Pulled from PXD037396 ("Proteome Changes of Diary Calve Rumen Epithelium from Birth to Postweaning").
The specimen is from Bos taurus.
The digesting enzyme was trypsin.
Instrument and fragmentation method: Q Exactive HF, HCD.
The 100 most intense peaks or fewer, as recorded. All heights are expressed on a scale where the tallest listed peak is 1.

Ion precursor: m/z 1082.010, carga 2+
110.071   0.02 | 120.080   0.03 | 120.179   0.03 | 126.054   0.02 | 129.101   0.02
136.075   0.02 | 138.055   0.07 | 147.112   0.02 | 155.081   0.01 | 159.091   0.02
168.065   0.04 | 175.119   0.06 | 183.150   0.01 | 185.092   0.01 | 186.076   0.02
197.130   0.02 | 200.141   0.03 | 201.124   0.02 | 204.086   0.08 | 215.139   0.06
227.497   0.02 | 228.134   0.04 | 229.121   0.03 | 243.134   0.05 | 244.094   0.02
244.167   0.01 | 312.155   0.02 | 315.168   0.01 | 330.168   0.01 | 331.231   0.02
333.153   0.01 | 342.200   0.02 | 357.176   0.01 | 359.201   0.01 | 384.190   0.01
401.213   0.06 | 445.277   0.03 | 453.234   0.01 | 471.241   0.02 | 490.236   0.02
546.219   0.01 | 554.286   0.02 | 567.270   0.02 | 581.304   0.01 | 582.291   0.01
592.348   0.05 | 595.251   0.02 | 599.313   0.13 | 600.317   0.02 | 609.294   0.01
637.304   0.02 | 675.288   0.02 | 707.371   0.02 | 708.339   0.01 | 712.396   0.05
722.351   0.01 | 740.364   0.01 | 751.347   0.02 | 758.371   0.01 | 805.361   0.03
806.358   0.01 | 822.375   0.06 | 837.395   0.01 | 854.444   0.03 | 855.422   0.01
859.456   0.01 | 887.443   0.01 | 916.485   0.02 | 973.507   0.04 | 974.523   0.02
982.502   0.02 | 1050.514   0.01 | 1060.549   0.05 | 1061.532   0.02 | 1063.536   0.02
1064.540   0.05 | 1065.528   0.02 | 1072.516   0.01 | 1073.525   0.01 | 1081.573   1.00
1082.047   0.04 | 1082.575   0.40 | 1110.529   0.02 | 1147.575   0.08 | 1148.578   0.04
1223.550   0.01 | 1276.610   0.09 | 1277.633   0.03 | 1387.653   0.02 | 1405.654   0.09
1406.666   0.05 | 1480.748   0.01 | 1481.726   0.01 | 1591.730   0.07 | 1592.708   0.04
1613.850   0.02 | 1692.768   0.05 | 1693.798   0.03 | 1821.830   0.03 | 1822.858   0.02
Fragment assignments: 175.119 -> y(1) +R, 401.213 -> y(3) +PE, 599.313 -> y(5) +PT, 712.396 -> y(6) +L, 859.456 -> y(7) +F, 916.485 -> y(8) +G, 973.507 -> y(9) +G, 1060.549 -> y(10) +S, 1147.575 -> y(11) +S, 1276.610 -> y(12) +E, 1405.654 -> y(13) +E, 1591.730 -> y(14) +W, 1692.768 -> y(15) +T, 1821.830 -> y(16) +E, 243.134 -> b(2) +EI, 342.200 -> b(3) +V, 471.241 -> b(4) +E, 758.371 -> b(6) +TW, 384.190 -> y(3)-NH3, 581.304 -> y(5)-H2O, 582.291 -> y(5)-NH3, 1387.653 -> y(13)-H2O, 453.234 -> b(4)-H2O, 554.286 -> b(5)-H2O, 740.364 -> b(6)-H2O, 215.139 -> a(2), 546.219 -> int ETWE, 120.080 -> F immonium, 159.091 -> W immonium, 600.317 -> y(5) isotope, 1148.578 -> y(11) isotope, 1406.666 -> y(13) isotope
Top hit: EIVETWEESSGGFLPTPER 0.99
Monoisotopic mass: 2162.0168 Da | Share of listed intensity explained: 31% | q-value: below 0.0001 | Protein: Collagen alpha-1(VII) chain (COL7A1, A0AAA9TK71) | Protein positions: 1948-1966 | Species: Bos taurus | Neutral mass: 2162.005 Da